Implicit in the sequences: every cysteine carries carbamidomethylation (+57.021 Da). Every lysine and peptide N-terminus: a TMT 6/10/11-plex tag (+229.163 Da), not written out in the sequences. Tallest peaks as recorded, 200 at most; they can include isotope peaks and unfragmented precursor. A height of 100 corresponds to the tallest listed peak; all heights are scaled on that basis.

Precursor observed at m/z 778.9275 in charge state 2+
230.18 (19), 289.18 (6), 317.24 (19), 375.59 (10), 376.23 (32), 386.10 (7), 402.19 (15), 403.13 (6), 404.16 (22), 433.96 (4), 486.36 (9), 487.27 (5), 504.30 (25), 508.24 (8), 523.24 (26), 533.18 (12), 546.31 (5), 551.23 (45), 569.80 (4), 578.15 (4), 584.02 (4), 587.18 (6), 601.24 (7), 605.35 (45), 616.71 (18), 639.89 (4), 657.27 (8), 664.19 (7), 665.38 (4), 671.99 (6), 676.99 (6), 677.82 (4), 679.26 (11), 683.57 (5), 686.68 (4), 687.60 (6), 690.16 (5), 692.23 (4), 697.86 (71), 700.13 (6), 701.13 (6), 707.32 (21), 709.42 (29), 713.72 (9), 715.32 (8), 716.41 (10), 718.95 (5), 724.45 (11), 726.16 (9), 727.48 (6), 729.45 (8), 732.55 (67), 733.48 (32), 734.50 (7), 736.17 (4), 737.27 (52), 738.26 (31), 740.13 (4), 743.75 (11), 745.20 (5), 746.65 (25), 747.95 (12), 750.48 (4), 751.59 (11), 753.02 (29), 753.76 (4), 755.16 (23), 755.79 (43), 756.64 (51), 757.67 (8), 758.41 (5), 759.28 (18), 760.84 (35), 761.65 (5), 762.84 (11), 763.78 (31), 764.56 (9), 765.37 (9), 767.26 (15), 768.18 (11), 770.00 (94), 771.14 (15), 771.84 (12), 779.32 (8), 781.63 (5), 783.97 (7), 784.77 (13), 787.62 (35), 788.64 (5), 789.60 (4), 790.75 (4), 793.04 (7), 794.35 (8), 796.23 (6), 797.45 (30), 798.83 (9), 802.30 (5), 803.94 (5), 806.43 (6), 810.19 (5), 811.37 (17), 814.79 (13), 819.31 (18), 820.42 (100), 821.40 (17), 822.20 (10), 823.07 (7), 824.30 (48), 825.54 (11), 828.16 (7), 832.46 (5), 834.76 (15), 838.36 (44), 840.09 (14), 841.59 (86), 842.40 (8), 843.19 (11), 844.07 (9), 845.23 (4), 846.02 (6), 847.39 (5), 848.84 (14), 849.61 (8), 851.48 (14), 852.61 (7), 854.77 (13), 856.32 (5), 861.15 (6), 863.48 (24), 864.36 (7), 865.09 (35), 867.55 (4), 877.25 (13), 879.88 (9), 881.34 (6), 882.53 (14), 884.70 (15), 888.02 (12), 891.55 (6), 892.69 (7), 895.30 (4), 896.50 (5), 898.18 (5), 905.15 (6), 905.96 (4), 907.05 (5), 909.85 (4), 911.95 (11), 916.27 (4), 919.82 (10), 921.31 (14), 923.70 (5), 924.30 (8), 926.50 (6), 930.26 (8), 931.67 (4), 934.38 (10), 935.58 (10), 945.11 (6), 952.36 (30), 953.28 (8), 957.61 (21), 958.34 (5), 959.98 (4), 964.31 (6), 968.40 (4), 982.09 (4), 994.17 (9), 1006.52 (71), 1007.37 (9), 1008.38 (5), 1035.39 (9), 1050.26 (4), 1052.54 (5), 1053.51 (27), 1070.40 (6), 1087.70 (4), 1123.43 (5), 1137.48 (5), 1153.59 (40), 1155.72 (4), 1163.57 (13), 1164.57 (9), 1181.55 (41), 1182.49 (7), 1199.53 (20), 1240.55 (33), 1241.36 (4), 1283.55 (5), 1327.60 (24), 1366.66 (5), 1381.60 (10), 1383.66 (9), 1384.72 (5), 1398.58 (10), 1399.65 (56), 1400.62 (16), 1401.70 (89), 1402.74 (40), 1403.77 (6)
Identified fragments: 504.30 y2, 605.35 y3, 820.42 y5, 1006.52 y6, 1153.59 y7, 1240.55 y8, 317.24 b1, 404.16 b2, 551.23 b3, 737.27 b4, 824.30 b5, 952.36 b6, 1053.51 b7, 1181.55 b8, 716.41 y4-NH3, 386.10 b2-H2O, 533.18 b3-H2O, 806.43 b5-H2O, 934.38 b6-H2O, 1035.39 b7-H2O, 1163.57 b8-H2O, 289.18 a1, 523.24 a3, 376.23 y1 or a2, 770.00 prec-H2O^2, 738.26 b4+i, 821.40 y5+i, 953.28 b6+i, 1007.37 y6+i, 1164.57 b8-H2O+i, 1182.49 b8+i, 1241.36 y8+i
Proposed peptide: SSFWSQTQK
Conf.: 0.99
Mods: only the fixed ones | Formula: C65[13C]8H111N15[15N]2O20 | Calculated monoisotopic mass: 1555.8400 Da | Precursor mass error: +0.3 ppm | Backbone bonds with an ion: 8 of 8 | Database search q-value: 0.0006 | Protein: ABC-type organic anion transporter ABCA8 (ABCA8, O94911) | Protein positions: 439-447 | Protein's organism: Homo sapiens | Residues the ladder does not order: none

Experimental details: The origin of the sample is Homo sapiens. The protein sample was treated with trypsin for digestion. For these measurements the instrument was Orbitrap Fusion and fragmentation was done by CID. Fragment tolerance: 0.5 m/z.